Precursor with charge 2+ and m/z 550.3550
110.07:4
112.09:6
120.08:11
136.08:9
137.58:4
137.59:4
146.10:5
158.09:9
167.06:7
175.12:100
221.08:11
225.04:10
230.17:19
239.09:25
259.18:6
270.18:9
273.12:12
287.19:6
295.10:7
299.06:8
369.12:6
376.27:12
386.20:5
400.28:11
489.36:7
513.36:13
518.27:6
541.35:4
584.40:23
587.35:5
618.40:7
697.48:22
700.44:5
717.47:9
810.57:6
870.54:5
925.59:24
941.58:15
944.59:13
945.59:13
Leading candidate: (tmt)-GLIALLDR
Certainty: 0.99
Next best: none in contention
Elemental formula: C47[13C]4H91N12[15N]O13
Mass error: -0.9 ppm
Share of listed intensity explained: 56%
Backbone bonds with an ion: 7 of 7
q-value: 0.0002
Source protein: PqqD family protein (DQK91_08455, A0A6P1ZKJ9)
Measured neutral mass: 1098.695 Da
Residues the ladder does not order: none
Identified fragments:
m/z 175.12: y1
m/z 925.59: b7
m/z 584.40: b4
m/z 697.48: b5
m/z 230.17: whole tag
m/z 513.36: b3
m/z 273.12: y2-17
m/z 400.28: b2
m/z 158.09: y1-17
m/z 112.09: immonium R-17
m/z 287.19: b1
m/z 810.57: b6
m/z 386.20: y3-17
m/z 700.44: y6
m/z 587.35: y5
m/z 541.35: p-18^2

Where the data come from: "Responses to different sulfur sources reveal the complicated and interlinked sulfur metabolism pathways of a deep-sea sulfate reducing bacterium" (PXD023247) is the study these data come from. Organism of origin: Oceanidesulfovibrio marinus. Protease for the digest: trypsin. Run on Q Exactive Plus, fragmented with HCD.